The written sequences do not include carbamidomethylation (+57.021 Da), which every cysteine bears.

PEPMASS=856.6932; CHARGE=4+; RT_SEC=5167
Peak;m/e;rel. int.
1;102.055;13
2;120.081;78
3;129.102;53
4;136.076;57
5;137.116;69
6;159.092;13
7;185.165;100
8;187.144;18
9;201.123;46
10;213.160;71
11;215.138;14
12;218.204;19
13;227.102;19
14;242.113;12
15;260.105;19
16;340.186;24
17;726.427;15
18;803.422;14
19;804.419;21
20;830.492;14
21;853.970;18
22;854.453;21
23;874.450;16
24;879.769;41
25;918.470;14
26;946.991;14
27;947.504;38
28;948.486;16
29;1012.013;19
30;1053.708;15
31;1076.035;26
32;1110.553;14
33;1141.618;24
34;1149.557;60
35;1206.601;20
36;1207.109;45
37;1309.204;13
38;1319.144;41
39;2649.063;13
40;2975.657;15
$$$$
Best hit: IVASTLSNPELFEEWTGNVKTMADRILTMR selected as M+1
Probability: 0.85
Also possible: something unlisted (prob. 0.15)
Backbone bonds with an ion: 8 of 29; From protein: Aspartate aminotransferase, cytoplasmic (GOT1, P17174); Neutral mass: 3422.744 Da (M+1 peak); Residues the ladder does not order: I1-V2, A3-N8, P9-E10, G17-R30
Assigned peaks:
803.422	y14++
853.970	y15++
946.991	y16++
1076.035	y18++
1149.557	y19++
804.419	y20+++
1319.144	y22++
879.769	y22+++
213.160	b2
185.165	a2
187.144	int TL-CO
201.123	int LS
215.138	int TL
227.102	int PE
340.186	int PEL
102.055	Imm-E
120.081	Imm-F
159.092	Imm-W

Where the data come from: Organism of origin: Homo sapiens. Recorded for this sample: strain: MCF-7; material: cell lysate; method: SILAC, Q Exactive; silac pair: MCF-7 vs MCF-7 control. Cleavage enzyme: trypsin. Precursors were fragmented using HCD.